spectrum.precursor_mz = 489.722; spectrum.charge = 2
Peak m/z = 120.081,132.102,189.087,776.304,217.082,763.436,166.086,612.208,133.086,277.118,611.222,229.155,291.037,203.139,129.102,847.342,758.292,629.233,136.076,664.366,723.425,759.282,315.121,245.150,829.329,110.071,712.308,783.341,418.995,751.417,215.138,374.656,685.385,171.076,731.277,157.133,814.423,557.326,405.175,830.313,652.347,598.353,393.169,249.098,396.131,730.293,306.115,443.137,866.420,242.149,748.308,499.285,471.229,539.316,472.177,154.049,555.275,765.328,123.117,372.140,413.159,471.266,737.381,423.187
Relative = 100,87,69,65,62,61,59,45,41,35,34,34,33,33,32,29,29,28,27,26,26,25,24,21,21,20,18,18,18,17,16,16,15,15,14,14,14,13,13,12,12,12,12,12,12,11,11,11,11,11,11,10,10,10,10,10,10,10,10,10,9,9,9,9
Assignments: [(110.071, "H immonium"), (120.081, "F immonium"), (132.102, "y1"), (203.139, "y2"), (249.098, "b2-NH3"), (306.115, "b5-H2O++"), (315.121, "b5++"), (396.131, "b3-NH3"), (413.159, "b3"), (611.222, "b5-H2O"), (612.208, "b5-NH3"), (629.233, "b5"), (712.308, "b6-CH4SO"), (748.308, "a6"), (758.292, "b6-H2O"), (759.282, "b6-NH3"), (776.304, "b6"), (783.341, "b7-CH4SO"), (829.329, "b7-H2O"), (830.313, "b7-NH3"), (847.342, "b7")]
Assignment: QHM(ox)TDFAI
Conf.: 0.99
Theoretical neutral mass: 977.4277 Da
Share of listed intensity explained: 42%
Bond coverage: 4 of 7
Protein's organism: Homo sapiens
Neutral mass: 977.429 Da
Residues the ladder does not order: Q1-M3, T4-D5

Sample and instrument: This one is from Homo sapiens. Sample details: extract: HLA-I bound peptides (immunoprecipitation). No protease was used to prepare these peptides. Instrument = Orbitrap Fusion Lumos; fragmentation = HCD.